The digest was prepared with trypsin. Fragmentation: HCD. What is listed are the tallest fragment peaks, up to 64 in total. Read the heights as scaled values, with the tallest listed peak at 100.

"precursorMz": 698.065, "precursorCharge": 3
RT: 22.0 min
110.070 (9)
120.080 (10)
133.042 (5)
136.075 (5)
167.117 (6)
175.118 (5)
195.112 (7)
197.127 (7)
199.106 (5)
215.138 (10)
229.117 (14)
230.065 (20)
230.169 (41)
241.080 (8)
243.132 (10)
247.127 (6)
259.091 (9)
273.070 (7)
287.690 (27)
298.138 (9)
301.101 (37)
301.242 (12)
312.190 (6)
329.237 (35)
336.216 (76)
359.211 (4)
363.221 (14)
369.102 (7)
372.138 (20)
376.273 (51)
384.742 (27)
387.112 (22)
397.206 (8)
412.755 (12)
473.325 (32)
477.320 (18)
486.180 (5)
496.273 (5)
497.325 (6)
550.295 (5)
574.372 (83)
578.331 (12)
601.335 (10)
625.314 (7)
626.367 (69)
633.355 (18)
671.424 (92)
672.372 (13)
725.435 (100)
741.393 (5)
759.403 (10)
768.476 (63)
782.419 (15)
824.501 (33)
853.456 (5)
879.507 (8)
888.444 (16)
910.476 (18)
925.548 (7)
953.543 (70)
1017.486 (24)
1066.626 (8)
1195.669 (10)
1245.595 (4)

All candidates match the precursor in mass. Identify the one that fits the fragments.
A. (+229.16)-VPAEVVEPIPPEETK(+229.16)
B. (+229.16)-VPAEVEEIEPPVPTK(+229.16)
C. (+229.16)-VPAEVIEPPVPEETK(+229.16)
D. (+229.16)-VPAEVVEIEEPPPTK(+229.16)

It's D: (+229.16)-VPAEVVEIEEPPPTK(+229.16).

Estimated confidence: confident
Annotation:
| m/z | ion |
|---|---|
| 725.44 | b5 |
| 671.42 | y4 |
| 574.37 | y3 |
| 336.22 | y4++ |
| 953.54 | b7 |
| 626.37 | b4 |
| 768.48 | y5 |
| 376.27 | y1 |
| 230.17 | intact tag |
| 329.24 | b1 |
| 824.50 | b6 |
| 287.69 | y3++ |
| 384.74 | y5++ |
| 477.32 | y2 |
| 229.12 | int(EV) |
| 301.24 | a1 |
| 243.13 | int(EI) |
| 215.14 | int(EI-CO) |
| 1195.67 | b9 |
| 259.09 | int(EE) |
| 298.14 | int(PAE) |
| 1066.63 | b8 |
| 397.21 | int(PAEV) |
| 241.08 | int(EE-H2O) |
| 879.51 | y6-H2O |
| 195.11 | int(PP) |
| 925.55 | a7 |
| 625.31 | int(PAEVVE) |
| 497.33 | b3 |
| 167.12 | int(PP-CO) |
| 496.27 | int(PAEVV) |
| 199.11 | int(PT) |
Likely co-fragmented peptide: (+229.16)-ELEASEELDTIC(+57.02)PK(+229.16), 3+, precursor 698.03. Ions: y2 473.33, b3 601.34, y3 633.36, b4 672.37, b5 759.40, b6 888.44, b7 1017.49, b9 1245.60